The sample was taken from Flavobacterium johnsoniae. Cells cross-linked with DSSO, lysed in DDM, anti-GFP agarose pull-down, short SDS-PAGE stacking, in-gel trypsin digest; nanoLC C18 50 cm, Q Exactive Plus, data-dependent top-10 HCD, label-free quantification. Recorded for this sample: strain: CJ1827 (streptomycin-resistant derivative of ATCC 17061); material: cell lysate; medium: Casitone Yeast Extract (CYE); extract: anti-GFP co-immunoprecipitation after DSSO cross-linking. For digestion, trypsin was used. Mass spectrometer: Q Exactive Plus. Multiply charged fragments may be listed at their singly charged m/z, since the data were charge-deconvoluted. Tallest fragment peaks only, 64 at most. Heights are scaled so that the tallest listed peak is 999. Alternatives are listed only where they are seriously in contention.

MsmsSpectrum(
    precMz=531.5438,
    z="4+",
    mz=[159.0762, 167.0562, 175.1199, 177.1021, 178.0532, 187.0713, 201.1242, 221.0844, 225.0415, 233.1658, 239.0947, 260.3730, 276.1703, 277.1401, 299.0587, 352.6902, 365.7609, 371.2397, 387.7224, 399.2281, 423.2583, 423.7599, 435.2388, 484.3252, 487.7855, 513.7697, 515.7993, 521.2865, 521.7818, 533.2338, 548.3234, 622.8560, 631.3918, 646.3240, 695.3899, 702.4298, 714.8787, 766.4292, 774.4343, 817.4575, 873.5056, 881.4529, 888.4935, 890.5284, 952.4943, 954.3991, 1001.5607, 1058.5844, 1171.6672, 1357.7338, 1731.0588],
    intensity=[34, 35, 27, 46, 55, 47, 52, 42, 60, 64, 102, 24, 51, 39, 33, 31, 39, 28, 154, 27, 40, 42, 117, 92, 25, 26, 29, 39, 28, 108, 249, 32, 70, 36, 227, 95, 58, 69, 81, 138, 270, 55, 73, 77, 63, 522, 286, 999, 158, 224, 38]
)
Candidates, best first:
1) [Carbamidomethyl]-HRPVGLGVQGLADAFIM[Oxidation]LR | 55%
2) H[Carbamidomethyl]RPVGLGVQGLADAFIM[Oxidation]LR | 15%
3) none of these | 30%
The doubt is over which residue is modified.
Observed mass: 2122.146 Da
Identified fragments (best match): {"1058.5844": "b10", "1001.5607": "b9", "873.5056": "b8", "548.3234": "y4", "695.3899": "y5", "1357.7338": "b13", "1171.6672": "b11", "387.7224": "b7 2+", "817.4575": "y7-CH4SO", "435.2388": "y3", "702.4298": "y6-CH4SO", "484.3252": "y4-CH4SO", "774.4343": "b7", "888.4935": "y8-CH4SO", "631.3918": "y5-CH4SO", "766.4292": "y6", "952.4943": "y8", "881.4529": "y7", "187.0713": "int AD", "521.2865": "b10-NH3 2+", "159.0762": "int AD-CO", "371.2397": "y3-CH4SO", "175.1199": "y1"}